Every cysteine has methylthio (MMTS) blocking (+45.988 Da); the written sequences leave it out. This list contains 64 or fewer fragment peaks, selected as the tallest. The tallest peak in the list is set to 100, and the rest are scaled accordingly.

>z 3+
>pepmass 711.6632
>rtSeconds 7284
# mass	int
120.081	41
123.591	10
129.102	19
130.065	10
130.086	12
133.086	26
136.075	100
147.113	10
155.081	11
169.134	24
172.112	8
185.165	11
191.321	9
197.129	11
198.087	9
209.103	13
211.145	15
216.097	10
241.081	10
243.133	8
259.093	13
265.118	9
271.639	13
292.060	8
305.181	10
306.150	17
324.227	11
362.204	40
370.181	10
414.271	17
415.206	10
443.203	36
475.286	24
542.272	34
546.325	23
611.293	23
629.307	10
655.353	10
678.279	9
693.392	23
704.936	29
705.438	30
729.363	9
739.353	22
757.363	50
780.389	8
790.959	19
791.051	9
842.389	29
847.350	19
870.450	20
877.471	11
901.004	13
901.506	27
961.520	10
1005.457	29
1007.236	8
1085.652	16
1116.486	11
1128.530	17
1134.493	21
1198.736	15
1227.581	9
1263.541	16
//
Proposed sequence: HAAYVSQLEEYCFALGGTK
Confidence: very high
Mods: only the fixed ones
Theoretical neutral mass: 2131.9707 Da
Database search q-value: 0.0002
Protein's organism: Marchantia polymorpha
Precursor neutral mass: 2131.968 Da
Residues whose order the peaks leave open: H1-A2, A3-Y4, G17-T18
Matched peaks: 120.081 imm. F; 129.102 y1-H2O; 130.086 y1-NH3; 136.075 imm. Y; 147.113 y1; 198.087 internal SQ-H2O; 209.103 b2; 216.097 internal SQ; 241.081 internal EE-H2O; 243.133 internal LE; 259.093 internal EE; 271.639 b5(2+); 305.181 y3; 306.150 b6-H2O(2+); 362.204 y4; 370.181 b7-H2O(2+); 415.206 a4; 443.203 b4; 475.286 y5; 542.272 b5; 546.325 y6; 611.293 b6-H2O; 629.307 b6; 693.392 y7; 729.363 a7; 739.353 b7-H2O; 757.363 b7; 842.389 y8; 870.450 b8; 1005.457 y9; 1116.486 y10-H2O; 1128.530 b10; 1134.493 y10; 1263.541 y11

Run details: The sample was taken from Marchantia polymorpha. The proteins were cleaved with trypsin. Which instrument and fragmentation? Orbitrap Exploris 480 and HCD.